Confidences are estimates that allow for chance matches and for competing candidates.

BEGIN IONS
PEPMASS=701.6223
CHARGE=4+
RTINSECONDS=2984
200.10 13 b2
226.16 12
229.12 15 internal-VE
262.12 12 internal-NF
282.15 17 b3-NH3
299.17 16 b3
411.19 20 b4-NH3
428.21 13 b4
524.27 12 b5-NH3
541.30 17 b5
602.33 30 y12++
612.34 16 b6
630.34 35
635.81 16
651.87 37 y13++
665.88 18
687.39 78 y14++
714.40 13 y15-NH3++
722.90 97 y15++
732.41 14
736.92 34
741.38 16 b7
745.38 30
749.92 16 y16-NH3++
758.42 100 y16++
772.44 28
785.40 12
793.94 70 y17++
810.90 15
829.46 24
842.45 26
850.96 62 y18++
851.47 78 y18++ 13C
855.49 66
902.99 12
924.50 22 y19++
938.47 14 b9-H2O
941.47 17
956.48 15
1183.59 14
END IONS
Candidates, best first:
1. QAVEIAETNFNAAAAVATK[Carbamyl]AASAAASRR, probability 80%
Neutral mass: 2802.460 Da

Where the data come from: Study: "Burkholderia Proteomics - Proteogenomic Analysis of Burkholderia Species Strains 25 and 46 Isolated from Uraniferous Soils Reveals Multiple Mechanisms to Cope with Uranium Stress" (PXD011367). Material from Burkholderia sp. H5.7(2011) was analysed. The peptides result from digestion with trypsin. Mass spectrometer used: Q Exactive.